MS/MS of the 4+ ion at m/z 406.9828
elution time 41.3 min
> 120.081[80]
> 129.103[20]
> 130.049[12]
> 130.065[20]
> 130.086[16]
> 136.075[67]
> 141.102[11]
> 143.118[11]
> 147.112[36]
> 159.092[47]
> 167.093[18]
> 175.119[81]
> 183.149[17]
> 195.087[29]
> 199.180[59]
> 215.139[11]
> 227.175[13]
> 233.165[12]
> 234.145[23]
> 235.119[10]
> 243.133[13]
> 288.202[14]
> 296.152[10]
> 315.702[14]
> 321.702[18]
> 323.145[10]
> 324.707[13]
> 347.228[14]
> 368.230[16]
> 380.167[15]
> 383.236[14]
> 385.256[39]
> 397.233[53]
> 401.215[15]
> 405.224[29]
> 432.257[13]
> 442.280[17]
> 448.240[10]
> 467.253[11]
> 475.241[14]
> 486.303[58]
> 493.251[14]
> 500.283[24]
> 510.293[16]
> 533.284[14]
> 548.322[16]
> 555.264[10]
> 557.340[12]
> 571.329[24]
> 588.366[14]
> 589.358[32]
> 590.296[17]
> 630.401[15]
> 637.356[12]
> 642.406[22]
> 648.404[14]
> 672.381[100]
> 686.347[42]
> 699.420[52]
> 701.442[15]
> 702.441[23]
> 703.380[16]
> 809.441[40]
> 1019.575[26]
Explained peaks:
175.119 y(1)
288.202 y(2)
385.256 y(3)
486.303 y(4)
672.381 y(5)
809.441 y(6)
405.224 y(6)^2
1019.575 y(8)
510.293 y(8)^2
227.175 b(2)
703.380 b(7)
368.230 y(3)-17
199.180 a(2)
323.145 internal-HGQ
380.167 internal-GHGQ
159.092 immonium W
Call: LLGHGQPLHWTPLR
Estimated probability: 0.99
Modifications: none; Formula: C76H117N23O17; Error: +1.4 ppm; Share of listed intensity explained: 37%; Bond coverage: 9 of 13; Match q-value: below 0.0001; Order taken from the database: G3-Q6

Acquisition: Sample: Ovis aries. Washed sperm lysed in urea buffer, acetone-precipitated, reduced with DTT, alkylated with iodoacetamide, trypsin digested, C18 desalted; nano-UHPLC C18 with 170 min gradient, Q Exactive Plus, positive-mode DDA top-20 HCD, technical duplicates. Conditions of this sample: strain: hair sheep. Proteolytic enzyme: trypsin. Acquisition was done on Q Exactive Plus.